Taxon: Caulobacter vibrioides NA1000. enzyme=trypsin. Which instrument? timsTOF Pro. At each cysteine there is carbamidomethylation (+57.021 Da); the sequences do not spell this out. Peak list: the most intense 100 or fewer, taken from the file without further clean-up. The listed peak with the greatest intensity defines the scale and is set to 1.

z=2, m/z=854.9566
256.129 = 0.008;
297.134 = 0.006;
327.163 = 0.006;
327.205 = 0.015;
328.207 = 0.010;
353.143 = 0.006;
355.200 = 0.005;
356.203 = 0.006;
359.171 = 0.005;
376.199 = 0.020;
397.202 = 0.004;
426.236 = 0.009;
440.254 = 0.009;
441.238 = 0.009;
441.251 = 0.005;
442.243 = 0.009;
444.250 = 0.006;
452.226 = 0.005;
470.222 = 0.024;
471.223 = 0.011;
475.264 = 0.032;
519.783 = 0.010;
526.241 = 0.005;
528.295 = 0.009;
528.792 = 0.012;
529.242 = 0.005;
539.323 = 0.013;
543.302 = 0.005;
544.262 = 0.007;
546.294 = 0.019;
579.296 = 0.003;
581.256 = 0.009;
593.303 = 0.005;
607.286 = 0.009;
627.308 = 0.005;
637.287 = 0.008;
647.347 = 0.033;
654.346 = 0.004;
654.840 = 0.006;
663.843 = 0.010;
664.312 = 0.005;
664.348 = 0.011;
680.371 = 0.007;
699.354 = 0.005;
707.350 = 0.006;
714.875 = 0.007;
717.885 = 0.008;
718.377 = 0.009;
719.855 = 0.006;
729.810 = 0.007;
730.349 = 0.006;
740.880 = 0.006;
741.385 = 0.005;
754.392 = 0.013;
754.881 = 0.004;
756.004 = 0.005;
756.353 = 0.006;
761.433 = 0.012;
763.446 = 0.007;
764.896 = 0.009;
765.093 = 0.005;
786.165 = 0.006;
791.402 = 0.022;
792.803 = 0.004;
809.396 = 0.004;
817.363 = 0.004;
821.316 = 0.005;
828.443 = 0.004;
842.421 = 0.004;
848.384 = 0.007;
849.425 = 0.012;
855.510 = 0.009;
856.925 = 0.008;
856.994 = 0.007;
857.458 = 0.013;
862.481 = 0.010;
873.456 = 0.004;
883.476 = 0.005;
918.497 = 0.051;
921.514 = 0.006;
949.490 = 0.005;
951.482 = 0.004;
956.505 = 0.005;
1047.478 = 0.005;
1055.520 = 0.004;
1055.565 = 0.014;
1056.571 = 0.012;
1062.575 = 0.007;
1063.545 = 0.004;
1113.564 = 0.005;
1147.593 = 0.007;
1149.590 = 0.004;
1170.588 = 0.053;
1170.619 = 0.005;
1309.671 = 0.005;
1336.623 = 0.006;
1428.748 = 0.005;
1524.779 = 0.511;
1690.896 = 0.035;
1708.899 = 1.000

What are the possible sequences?
AIPTGVDHGTITAVSGGR [very strong, 99%]

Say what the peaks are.
y4+ (376.20) | y5+ (475.26) | y6+ (546.29) | y7+ (647.35) | y10+ (918.50) | y11+ (1055.57) | y12+ (1170.59) | y14++ (663.84) | y16+ (1524.78) | b5+ (440.25) | b6+ (539.32) | b7+ (654.35) | b8+ (791.40) | b10+ (949.49) | b11+ (1062.58) | y4-NH3+ (359.17) | y6-H2O+ (528.30) | y14-NH3+ (1309.67) | y14-H2O++ (654.84) | y16-NH3++ (754.39) | p+ (1708.90) | int PTG (256.13) | int PTGV (355.20) | int PTGVD (470.22) | int PTGVDH (607.29) | int PTGVD isotope (471.22) | y14++ isotope (664.35) | y11+ isotope (1056.57)

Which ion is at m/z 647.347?
m/z 647.347 is identified as y7+, representing the last 7 residues (TAVSGGR), charge 1+.

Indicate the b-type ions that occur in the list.
b5, b6, b7, b8, b10 and b11.